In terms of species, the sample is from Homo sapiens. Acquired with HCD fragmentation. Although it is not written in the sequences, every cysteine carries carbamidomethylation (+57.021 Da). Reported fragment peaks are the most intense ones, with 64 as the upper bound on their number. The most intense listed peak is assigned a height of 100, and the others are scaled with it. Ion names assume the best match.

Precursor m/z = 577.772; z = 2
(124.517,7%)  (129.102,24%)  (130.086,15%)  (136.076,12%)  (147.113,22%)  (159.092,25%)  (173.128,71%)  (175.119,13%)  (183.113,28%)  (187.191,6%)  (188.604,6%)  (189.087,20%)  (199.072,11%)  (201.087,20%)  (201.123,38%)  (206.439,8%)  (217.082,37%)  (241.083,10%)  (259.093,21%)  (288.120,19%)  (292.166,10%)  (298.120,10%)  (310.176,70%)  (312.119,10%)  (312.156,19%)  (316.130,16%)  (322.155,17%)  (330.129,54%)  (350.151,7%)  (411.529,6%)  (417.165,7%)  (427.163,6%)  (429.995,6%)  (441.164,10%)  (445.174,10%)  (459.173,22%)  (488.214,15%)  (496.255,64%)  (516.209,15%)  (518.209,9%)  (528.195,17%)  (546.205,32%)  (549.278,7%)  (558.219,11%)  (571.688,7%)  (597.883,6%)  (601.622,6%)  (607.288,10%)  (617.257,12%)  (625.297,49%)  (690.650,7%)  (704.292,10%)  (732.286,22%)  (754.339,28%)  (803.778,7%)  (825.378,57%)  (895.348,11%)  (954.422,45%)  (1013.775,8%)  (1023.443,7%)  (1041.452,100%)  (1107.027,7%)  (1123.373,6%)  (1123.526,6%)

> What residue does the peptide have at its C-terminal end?
K, that is, lysine.

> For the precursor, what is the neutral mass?
M = (m/z − 1.00728) × 2 = 1153.529 Da.

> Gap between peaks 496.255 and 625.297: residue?
Spacing 129.042 -> glutamate (E), residue mass 129.043.

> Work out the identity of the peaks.
147.113 (y1) | 310.176 (y2) | 496.255 (y3) | 625.297 (y4) | 754.339 (y5) | 825.378 (y6) | 954.422 (y7) | 1041.452 (y8) | 201.123 (b2) | 129.102 (y1-H2O) | 130.086 (y1-NH3) | 292.166 (y2-H2O) | 607.288 (y4-H2O) | 1023.443 (y8-H2O) | 183.113 (b2-H2O) | 312.156 (b3-H2O) | 173.128 (a2) | 189.087 (internal SE-CO) | 199.072 (internal SE-H2O) | 201.087 (internal EA) | 217.082 (internal SE) | 241.083 (internal EE-H2O) | 259.093 (internal EE) | 288.120 (internal SEA) | 298.120 (internal EW-H2O) | 312.119 (internal EAE-H2O) | 316.130 (internal EW) | 322.155 (internal WY-CO) | 330.129 (internal EAE) | 350.151 (internal WY) | 427.163 (internal EEW-H2O) | 445.174 (internal EEW) | 459.173 (internal EAEE) | 516.209 (internal AEEW) | 136.076 (immonium Y) | 159.092 (immonium W)

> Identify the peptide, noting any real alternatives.
ISEAEEWYK
Certainty: near certain
Competing matches: none

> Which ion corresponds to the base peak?
Assignment for m/z 1041.452: y8, i.e. the last 8 residues (SEAEEWYK), charge 1+.

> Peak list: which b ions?
b2.

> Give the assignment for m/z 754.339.
It is y5 at m/z 754.339: the last 5 residues (EEWYK), charge 1+.